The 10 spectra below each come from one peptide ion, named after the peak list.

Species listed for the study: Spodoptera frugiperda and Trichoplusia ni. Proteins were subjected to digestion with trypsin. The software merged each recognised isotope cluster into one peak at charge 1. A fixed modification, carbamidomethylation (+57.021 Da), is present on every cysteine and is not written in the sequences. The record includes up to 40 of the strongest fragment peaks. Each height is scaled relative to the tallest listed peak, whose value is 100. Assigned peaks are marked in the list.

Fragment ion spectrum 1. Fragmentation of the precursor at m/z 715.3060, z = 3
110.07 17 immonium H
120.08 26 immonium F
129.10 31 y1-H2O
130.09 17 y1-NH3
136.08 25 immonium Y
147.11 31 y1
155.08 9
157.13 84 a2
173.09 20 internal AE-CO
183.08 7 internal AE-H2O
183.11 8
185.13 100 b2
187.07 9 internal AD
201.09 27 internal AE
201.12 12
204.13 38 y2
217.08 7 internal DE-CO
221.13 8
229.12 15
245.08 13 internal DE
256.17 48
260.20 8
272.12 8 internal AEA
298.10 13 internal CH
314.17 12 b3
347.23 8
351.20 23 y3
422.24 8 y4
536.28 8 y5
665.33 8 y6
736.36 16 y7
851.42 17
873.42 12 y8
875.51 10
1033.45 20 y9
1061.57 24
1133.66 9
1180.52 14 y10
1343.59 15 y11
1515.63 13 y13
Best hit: IAEADEGDYFCHAENAFGK [99%]
Elemental formula: C93H130N24O33S
Monoisotopic mass: 2142.8953 Da
Protein: Ig-like and fibronectin type-III domain-containing protein 1 isoform X1 (LOC118271670, A0A9R0ELV8)
Protein positions: 1106-1124

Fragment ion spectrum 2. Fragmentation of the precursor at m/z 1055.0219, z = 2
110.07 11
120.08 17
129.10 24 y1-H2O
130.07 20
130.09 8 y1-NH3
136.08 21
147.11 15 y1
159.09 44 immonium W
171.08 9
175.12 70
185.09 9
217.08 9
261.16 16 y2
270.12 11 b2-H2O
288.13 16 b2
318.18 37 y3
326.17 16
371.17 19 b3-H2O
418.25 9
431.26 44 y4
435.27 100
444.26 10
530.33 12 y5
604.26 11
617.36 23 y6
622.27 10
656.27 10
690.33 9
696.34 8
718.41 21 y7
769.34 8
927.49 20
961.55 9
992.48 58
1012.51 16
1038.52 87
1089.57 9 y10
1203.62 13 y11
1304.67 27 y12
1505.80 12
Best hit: WTTSESLTNEELTSVLGNK [99%]
Elemental formula: C90H145N23O35
Monoisotopic mass: 2108.0273 Da

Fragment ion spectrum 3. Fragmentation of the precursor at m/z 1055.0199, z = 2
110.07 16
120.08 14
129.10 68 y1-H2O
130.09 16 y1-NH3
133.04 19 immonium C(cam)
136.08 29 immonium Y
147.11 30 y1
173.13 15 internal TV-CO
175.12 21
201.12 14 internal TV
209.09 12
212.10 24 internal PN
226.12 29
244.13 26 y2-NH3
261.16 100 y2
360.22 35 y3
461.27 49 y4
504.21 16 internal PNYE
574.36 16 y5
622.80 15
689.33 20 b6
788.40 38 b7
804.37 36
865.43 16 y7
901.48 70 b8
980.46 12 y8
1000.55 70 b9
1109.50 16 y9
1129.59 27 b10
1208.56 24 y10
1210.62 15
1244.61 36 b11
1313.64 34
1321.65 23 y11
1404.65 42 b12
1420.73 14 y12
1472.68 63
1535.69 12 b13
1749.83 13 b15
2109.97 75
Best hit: KGPNYEVIVEDCMLTVNK [99%]
Elemental formula: C91H149N23O30S2
Monoisotopic mass: 2108.0282 Da

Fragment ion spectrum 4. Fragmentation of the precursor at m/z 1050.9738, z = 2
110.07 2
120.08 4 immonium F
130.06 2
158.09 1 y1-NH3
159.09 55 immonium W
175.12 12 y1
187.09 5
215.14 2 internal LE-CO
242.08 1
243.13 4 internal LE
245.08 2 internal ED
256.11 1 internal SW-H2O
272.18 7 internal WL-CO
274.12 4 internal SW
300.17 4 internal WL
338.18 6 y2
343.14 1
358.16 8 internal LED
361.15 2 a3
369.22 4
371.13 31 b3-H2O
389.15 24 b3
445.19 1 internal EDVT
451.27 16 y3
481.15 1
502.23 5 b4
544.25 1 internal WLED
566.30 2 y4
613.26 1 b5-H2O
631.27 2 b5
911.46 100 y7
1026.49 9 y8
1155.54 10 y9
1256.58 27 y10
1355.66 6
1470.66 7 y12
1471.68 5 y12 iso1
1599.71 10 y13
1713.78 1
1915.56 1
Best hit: DSWLEDVTEDPFTDLYR [99%]
Elemental formula: C94H133N21O34
Monoisotopic mass: 2099.9324 Da

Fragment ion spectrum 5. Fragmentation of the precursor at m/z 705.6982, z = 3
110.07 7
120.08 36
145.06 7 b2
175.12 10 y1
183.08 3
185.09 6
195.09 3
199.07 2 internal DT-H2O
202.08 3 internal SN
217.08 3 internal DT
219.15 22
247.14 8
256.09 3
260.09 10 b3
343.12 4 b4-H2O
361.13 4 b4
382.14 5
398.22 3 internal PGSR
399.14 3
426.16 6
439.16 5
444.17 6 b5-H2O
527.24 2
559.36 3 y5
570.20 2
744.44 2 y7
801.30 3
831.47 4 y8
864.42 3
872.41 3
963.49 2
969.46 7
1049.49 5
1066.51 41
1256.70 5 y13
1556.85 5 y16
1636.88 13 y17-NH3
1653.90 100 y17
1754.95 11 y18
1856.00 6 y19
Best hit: SGDTTPGSRPGSALSNATAVLR [90%]
Elemental formula: C86H147N29O33
Monoisotopic mass: 2114.0716 Da
Protein: MAP7 domain-containing protein 1 isoform X1 (LOC118278271, A0A9R0DHD3)
Protein positions: 268-289

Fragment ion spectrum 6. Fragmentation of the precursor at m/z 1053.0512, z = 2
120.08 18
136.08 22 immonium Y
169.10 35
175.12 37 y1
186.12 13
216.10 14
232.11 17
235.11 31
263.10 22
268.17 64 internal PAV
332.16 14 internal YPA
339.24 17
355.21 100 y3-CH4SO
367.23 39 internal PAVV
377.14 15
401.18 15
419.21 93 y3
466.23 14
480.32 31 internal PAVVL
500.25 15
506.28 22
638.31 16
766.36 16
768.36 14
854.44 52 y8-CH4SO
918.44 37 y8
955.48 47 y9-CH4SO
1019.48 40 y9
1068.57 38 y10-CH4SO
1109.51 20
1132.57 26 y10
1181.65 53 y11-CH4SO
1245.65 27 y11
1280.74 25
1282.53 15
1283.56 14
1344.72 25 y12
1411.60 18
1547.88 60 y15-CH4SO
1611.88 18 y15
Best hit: VGSSYPAVVLITPSVTDPM[Oxidation]R [90%]
Elemental formula: C93H153N23O30S
Monoisotopic mass: 2104.0874 Da

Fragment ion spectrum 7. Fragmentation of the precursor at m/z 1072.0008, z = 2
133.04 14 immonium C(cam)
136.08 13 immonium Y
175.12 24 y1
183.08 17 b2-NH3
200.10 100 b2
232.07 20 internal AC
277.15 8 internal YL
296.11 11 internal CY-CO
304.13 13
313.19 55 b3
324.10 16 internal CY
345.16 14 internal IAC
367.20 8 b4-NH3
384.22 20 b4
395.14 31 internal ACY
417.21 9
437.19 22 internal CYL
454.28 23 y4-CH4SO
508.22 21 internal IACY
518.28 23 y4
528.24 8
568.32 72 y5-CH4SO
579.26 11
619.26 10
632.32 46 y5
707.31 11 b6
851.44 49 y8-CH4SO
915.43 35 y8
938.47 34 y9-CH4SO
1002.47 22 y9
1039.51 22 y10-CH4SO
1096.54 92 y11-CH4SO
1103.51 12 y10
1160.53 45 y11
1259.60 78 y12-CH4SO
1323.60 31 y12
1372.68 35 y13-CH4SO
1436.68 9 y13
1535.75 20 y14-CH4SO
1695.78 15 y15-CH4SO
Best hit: AQIACYLYGTSPADNPM[Oxidation]VR [99%]
Elemental formula: C92H143N25O30S2
Monoisotopic mass: 2141.9874 Da

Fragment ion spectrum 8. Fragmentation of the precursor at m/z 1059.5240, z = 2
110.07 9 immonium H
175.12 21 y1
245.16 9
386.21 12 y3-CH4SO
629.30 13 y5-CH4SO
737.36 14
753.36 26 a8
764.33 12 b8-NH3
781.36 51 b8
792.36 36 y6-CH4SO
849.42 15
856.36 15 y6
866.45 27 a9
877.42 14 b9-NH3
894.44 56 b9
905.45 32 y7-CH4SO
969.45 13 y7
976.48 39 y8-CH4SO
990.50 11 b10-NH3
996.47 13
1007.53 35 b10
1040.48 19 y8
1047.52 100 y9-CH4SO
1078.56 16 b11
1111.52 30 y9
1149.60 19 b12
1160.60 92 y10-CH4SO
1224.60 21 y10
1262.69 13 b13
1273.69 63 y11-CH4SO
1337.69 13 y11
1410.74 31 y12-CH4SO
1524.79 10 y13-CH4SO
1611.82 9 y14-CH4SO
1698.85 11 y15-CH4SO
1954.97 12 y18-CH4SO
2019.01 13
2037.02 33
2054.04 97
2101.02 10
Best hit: VGAQSSNHLIAAIYNEQM[Oxidation]R [90%]
Elemental formula: C89H144N28O30S
Monoisotopic mass: 2117.0324 Da

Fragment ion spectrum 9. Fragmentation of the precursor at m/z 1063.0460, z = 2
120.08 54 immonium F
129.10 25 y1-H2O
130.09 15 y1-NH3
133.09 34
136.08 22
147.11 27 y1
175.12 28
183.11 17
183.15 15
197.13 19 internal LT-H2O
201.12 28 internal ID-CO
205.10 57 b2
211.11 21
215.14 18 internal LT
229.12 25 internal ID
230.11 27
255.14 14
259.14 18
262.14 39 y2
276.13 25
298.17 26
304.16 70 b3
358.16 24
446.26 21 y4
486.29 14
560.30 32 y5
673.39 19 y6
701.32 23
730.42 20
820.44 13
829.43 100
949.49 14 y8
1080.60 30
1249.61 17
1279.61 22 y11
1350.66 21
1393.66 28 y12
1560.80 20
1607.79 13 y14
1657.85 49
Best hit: FGVLTTLNSQDEFLNAIDK [99%]
Elemental formula: C95H149N23O32
Monoisotopic mass: 2124.0739 Da

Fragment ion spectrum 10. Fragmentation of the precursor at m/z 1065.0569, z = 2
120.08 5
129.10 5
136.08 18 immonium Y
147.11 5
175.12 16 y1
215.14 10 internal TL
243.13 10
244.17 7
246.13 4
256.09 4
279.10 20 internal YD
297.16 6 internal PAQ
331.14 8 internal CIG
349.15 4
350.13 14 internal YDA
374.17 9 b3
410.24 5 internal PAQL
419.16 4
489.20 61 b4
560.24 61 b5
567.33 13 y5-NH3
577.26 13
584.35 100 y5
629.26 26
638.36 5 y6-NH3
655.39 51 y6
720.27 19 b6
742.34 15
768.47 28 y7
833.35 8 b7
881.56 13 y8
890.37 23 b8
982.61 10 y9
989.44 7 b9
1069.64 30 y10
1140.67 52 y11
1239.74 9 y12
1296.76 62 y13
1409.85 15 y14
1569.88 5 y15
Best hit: [Gln->pyro-Glu]-QVYDACIGVASTLLAPAQLR [99%]
Elemental formula: C94H153N25O29S
Monoisotopic mass: 2128.0987 Da